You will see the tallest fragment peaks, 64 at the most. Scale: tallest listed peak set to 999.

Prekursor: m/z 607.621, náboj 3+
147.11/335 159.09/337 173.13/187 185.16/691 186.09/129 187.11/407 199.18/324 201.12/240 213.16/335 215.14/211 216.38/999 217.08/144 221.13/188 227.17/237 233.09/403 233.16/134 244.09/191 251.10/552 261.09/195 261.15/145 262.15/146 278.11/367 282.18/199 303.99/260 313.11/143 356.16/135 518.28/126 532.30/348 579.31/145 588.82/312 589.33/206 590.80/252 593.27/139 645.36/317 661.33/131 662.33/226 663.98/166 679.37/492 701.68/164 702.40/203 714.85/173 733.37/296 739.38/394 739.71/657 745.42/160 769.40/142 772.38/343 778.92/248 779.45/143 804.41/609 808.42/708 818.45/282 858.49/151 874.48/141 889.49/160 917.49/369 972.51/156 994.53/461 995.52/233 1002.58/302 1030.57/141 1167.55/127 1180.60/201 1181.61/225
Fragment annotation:
147.11,y1
532.30,y5
679.37,y6
808.42,y7
994.53,y8
1180.60,y9
590.80,y9^2
714.85,y11^2
772.38,y12^2
278.11,b2
261.09,b2-NH3
159.09,imm. W
1181.61,y9+i
Possible identities:
* YNDTFWK(cm)EFGTNIK, 75%
Observed mass: 1819.841 Da

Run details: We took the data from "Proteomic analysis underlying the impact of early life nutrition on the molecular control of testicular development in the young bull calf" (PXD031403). The sample derives from Bos taurus. Experimental condition: material: testes parenchyma. Proteins were subjected to digestion with trypsin. Mass spectrometer Q Exactive, fragmentation HCD.